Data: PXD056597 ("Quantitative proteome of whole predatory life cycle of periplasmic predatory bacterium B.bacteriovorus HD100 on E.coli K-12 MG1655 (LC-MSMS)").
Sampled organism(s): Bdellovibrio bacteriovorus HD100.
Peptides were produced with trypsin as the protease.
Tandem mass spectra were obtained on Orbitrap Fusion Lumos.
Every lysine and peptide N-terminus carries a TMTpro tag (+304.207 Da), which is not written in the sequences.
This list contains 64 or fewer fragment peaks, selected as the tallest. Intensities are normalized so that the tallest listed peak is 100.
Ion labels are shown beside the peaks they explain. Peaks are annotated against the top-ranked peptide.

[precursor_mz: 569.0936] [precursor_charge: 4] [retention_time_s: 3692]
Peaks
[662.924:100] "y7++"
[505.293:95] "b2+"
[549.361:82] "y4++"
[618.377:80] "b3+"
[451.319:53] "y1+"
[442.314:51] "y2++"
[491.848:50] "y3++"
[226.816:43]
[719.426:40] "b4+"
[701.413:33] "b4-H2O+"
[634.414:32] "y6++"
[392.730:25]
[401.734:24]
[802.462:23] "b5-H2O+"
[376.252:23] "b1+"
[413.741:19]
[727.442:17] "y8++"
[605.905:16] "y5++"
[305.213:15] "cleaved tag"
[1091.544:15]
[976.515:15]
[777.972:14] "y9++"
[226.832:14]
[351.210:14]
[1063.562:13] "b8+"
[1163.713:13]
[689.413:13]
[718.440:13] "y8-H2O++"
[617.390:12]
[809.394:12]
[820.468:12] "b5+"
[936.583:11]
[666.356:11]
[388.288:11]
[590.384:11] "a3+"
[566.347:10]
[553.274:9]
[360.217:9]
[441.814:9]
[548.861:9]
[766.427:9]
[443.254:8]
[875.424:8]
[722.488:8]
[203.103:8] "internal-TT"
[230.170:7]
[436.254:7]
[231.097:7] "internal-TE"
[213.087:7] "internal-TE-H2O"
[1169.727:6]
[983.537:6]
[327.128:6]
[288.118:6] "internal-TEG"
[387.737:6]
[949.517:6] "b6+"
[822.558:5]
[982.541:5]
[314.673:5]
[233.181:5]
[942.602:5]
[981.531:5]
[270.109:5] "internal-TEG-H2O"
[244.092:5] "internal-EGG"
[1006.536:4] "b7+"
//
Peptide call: AELTTEGGLDVKK 99%
Matched intensity: 67%
Backbone bonds with an ion: 12 of 12
Protein: Pyridoxine 5'-phosphate synthase (pdxJ, Q3V7R4)
Residues whose order the peaks leave open: none
Likely interfering peptide: NVVPGDGVITGYGR/3 at m/z 569.98, with 553.274 = y5+, 617.390 = b3+, 666.356 = y6+, 1091.544 = y11+